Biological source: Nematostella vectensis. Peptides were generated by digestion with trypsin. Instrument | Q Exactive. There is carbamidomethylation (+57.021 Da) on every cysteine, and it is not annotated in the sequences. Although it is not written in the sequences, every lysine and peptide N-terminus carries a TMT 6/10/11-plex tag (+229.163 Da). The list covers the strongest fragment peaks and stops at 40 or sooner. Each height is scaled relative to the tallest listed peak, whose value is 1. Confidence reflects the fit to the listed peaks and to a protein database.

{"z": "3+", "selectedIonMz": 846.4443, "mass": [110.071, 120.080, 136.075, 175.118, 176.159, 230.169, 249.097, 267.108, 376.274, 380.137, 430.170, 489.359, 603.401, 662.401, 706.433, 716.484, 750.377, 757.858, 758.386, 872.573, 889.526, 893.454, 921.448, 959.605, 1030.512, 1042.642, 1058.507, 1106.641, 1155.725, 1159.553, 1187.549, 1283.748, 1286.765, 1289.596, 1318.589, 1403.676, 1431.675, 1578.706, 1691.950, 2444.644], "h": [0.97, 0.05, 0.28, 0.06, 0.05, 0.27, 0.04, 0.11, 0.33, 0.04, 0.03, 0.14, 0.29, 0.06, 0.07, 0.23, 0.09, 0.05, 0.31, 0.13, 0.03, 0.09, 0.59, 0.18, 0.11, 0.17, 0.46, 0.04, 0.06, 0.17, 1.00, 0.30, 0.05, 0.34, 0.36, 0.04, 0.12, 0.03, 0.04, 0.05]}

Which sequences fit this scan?
EGNDLYHEMIM(ox)SGVINLK (almost certain, 99%)

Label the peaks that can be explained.
110.071 imm. H, 136.075 imm. Y, 230.169 cleaved tag, 249.097 internal HE-H2O, 267.108 internal HE, 376.274 y1, 430.170 internal YHE, 489.359 y2, 603.401 y3, 716.484 y4, 758.386 b5, 872.573 y6, 893.454 a6, 921.448 b6, 959.605 y7, 1030.512 a7, 1042.642 y8-CH4SO, 1058.507 b7, 1106.641 y8, 1155.725 y9-CH4SO, 1159.553 a8, 1187.549 b8, 1286.765 y10-CH4SO, 1318.589 b9, 1403.676 a10, 1431.675 b10, 1578.706 b11

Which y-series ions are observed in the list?
y1, y2, y3, y4, y6, y7 and y8.

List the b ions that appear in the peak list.
b5, b6, b7, b8, b9, b10 and b11.

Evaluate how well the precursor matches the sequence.
Expected m/z 846.4430; deviation +1.6 ppm.